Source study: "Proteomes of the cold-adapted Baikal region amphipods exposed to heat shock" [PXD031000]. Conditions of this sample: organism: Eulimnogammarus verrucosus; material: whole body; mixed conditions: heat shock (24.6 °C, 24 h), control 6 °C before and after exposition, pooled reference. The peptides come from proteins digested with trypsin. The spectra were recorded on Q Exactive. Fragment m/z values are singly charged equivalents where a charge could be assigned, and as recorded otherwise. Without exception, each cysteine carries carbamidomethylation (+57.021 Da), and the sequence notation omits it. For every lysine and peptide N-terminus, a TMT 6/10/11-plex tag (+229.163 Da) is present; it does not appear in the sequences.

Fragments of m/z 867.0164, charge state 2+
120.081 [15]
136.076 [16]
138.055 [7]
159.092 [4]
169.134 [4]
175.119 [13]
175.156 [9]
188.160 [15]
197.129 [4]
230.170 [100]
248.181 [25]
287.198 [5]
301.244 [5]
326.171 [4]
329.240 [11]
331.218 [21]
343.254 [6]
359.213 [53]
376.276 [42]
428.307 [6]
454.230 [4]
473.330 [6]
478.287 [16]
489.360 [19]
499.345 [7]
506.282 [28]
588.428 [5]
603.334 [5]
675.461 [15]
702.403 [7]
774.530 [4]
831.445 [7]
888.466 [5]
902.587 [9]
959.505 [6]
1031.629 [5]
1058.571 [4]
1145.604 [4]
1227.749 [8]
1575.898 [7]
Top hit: EFPVDGALSVLK
ID confidence: 0.99
PTMs: only the fixed ones
Theoretical neutral mass: 1732.0177 Da
Explained intensity: 66%
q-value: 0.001
Neutral mass: 1732.018 Da
Peak assignments: [(376.28, "y1"), (489.36, "y2"), (588.43, "y3"), (675.46, "y4"), (1031.63, "y8"), (1227.75, "y10"), (359.21, "b1"), (506.28, "b2"), (603.33, "b3"), (702.40, "b4"), (1058.57, "b8"), (1145.60, "b9"), (331.22, "a1"), (478.29, "a2"), (169.13, "int PV-CO"), (197.13, "int PV"), (120.08, "imm(F)"), (230.17, "cleaved tag")]